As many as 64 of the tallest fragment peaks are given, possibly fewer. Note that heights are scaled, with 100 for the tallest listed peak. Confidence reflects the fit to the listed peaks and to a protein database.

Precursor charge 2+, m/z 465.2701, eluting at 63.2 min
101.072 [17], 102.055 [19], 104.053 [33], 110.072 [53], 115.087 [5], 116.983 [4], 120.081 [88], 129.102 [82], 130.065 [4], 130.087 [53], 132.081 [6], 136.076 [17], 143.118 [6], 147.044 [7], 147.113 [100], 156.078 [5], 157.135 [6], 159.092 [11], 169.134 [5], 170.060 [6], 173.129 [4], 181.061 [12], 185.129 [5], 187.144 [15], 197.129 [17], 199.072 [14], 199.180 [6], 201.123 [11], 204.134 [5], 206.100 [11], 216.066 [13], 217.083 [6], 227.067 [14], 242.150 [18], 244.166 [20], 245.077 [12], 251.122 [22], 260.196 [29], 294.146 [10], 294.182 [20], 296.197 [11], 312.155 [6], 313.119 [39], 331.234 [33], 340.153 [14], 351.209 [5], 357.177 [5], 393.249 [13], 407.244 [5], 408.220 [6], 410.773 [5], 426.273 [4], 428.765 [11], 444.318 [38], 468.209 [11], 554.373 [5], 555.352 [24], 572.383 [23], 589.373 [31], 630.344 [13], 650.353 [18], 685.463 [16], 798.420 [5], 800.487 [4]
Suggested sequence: EDLQLALK 0.99
Modified residues: none
Molecular formula: C41H72N10O14
Monoisotopic mass: 928.5229 Da
Share of listed intensity explained: 42%
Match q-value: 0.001
Protein's organism: Mus musculus
Measured neutral mass: 928.526 Da
Stretches of unproven order: L3-Q4
Ions assigned: 147.113 [y1] | 129.102 [y1-H2O] | 130.087 [y1-NH3] | 444.318 [y4] | 331.234 [y3] | 260.196 [y2] | 555.352 [y5-NH3] | 102.055 [a1] | 101.072 [imm. Q] | 685.463 [y6] | 227.067 [b2-H2O] | 340.153 [b3-H2O] | 245.077 [b2] | 468.209 [b4-H2O] | 217.083 [a2] | 357.177 [int DLQ] | 426.273 [int LQLA] | 800.487 [y7]

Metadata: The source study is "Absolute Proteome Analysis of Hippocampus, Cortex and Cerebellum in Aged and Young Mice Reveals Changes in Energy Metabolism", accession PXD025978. The material is from Mus musculus. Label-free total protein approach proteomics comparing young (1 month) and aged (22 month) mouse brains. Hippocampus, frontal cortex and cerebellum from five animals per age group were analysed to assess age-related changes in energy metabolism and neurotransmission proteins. Recorded for this sample: strain: C57BL/10J; extract: SDS lysate, MED FASP LysC and trypsin digest. Proteins were digested with trypsin. Acquisition: HCD on Q Exactive HF.